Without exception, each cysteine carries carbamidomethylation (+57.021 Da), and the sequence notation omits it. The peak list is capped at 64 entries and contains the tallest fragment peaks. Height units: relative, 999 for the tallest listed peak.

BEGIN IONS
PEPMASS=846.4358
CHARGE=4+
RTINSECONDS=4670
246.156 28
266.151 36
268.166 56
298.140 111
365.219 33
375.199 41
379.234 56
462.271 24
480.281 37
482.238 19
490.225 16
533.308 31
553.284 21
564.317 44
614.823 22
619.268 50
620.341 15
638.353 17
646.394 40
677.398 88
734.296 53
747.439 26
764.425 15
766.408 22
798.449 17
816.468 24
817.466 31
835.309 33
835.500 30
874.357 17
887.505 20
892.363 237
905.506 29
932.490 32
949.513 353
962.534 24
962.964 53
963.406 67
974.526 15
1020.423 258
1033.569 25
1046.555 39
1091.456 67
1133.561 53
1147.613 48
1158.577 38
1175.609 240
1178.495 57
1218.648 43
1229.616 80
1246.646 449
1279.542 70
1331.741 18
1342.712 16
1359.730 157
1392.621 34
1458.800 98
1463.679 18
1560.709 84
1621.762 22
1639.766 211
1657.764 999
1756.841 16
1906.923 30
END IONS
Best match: LAEHLISANPEAIVPAVPPALTSAGAGTDEDEAR (99%)
Modifications: none | Intensity explained: 91% | Cleavages seen: 25 of 33 | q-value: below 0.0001 | Residues whose order the peaks leave open: L1-L5, A8-N9, P15-A16, G27-T28, A33-R34
Annotated peaks: 246.156 = y2, 375.199 = y3, 490.225 = y4, 619.268 = y5, 734.296 = y6, 892.363 = y8, 963.406 = y9, 1020.423 = y10, 1091.456 = y11, 1178.495 = y12, 1279.542 = y13, 1392.621 = y14, 1463.679 = y15, 1560.709 = y16, 1657.764 = y17, 1756.841 = y18, 962.964 = y20++, 564.317 = b5, 677.398 = b6, 764.425 = b7, 949.513 = b9, 1046.555 = b10, 1175.609 = b11, 1246.646 = b12, 1359.730 = b13, 1458.800 = b14, 874.357 = y8-H2O, 1639.766 = y17-H2O, 1906.923 = y20-H2O, 817.466 = b8-H2O, 932.490 = b9-NH3, 1158.577 = b11-NH3, 1229.616 = b12-NH3, 614.823 = b12-H2O++, 1342.712 = b13-NH3, 1147.613 = a11, 1218.648 = a12, 1331.741 = a13, 266.151 = internal PPA, 268.166 = internal VPA, 298.140 = internal PEA, 365.219 = internal PAVP, 379.234 = internal PPAL, 462.271 = internal PAVPP, 480.281 = internal PPALT, 533.308 = internal PAVPPA

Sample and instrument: The sample material stems from Sordaria macrospora. Recorded for this sample: strain: R19027 (wild type); genotype: wild type; genome: PRJNA391581; material: mycelium; time: 7 days; medium: BMM liquid medium; method: trypsin digestion, pH 8. Enzymatic digestion was performed using trypsin.